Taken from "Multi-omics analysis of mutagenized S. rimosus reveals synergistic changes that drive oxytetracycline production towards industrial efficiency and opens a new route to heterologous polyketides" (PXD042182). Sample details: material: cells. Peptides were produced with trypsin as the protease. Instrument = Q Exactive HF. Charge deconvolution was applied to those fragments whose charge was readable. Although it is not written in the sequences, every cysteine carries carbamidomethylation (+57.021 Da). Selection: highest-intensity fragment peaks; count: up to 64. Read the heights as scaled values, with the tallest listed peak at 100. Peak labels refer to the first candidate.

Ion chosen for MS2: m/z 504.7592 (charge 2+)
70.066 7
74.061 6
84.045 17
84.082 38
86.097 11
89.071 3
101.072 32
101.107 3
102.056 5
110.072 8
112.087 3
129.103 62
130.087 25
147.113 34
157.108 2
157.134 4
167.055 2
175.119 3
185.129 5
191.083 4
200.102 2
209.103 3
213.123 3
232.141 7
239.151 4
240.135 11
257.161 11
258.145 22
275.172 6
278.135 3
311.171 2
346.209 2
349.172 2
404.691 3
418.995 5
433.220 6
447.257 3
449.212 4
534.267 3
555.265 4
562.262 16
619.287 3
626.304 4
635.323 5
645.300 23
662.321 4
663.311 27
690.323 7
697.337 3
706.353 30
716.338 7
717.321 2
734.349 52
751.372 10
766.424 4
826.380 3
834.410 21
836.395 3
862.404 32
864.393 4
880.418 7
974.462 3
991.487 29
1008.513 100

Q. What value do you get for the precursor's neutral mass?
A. With 1.00728 as the proton mass, (m/z − 1.00728) × 2 = 1007.504 Da.

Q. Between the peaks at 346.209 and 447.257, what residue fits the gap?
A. Peak-to-peak difference 101.048; matches threonine (T), residue mass 101.048.

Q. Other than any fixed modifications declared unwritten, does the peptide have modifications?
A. No modification to report.

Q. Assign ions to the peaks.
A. 147.11 = y1 +K; 275.17 = y2 +Q; 346.21 = y3 +A; 447.26 = y4 +T; 433.22 = b3 +RFE; 562.26 = b4 +E; 663.31 = b5 +T; 734.35 = b6 +A; 862.40 = b7 +Q; 129.10 = y1-H2O; 130.09 = y1-NH3; 257.16 = y2-H2O; 258.15 = y2-NH3; 645.30 = b5-H2O; 716.34 = b6-H2O; 717.32 = b6-NH3; 534.27 = a4; 706.35 = a6; 834.41 = a7; 1008.51 = prec; 74.06 = immonium T; 84.05 = immonium E-H2O; 84.08 = immonium K-NH3; 101.07 = immonium Q; 101.11 = immonium K; 102.06 = immonium E; 112.09 = immonium R-NH3

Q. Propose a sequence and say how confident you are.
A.
  RFEETAQK - confident, 99%

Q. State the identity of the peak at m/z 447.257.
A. Identity of m/z 447.257: y4 - the last 4 residues (TAQK), charge 1+.

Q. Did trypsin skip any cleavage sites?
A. The number of missed sites is 1: after R1.

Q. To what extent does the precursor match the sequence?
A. Using the theoretical m/z of 504.7591, one obtains an error of +0.2 ppm.

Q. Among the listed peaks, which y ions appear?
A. y1, y2, y3 and y4.